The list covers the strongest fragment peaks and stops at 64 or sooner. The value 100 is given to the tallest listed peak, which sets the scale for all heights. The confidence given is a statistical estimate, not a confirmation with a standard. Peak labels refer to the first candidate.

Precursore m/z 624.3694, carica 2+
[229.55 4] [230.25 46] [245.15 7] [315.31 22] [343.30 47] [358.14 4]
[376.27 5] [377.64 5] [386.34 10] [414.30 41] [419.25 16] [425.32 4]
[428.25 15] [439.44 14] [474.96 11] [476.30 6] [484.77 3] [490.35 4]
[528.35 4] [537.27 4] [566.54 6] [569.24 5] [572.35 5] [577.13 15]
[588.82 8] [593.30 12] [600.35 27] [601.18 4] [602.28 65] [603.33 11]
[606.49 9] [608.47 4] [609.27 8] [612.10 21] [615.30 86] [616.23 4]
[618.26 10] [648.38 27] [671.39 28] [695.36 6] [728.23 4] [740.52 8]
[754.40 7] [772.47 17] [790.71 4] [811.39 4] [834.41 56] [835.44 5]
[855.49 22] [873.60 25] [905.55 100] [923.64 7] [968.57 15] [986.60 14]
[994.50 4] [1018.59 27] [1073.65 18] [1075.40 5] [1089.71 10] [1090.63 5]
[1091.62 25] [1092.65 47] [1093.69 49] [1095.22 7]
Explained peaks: 476.30 y4 | 648.38 y6 +AT | 834.41 y7 +W | 905.55 y8 +A | 343.30 b1 +(tmt)-L | 414.30 b2 +A | 600.35 b3 +W | 671.39 b4 +A | 772.47 b5 +T | 873.60 b6 +T | 986.60 b7 +I | 1073.65 b8 +S | 245.15 y2-17 | 358.14 y3-17 | 754.40 b5-18 | 855.49 b6-18 | 968.57 b7-18 | 315.31 a1 | 386.34 a2 | 572.35 a3 | 615.30 precursor-18^2 | 601.18 b3 iso1 | 835.44 y7 iso1
Match: (tmt)-LAWATTISR (near certain)
Chemical formula: C54[13C]4H95N14[15N]O15
Calculated mass: 1246.7237 Da
Source protein: S-adenosyl-L-methionine-dependent methyltransferases superfamily protein (PAPYR_4433, A0ABQ8UN05)
Location: 133-141
Species: Paratrimastix pyriformis
Stretches of unproven order: none

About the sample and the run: Sample source (organism): Paratrimastix pyriformis. The protein sample was treated with trypsin for digestion. Measured on Orbitrap Fusion (CID). MS2 resolution: low (0.5 m/z tolerance).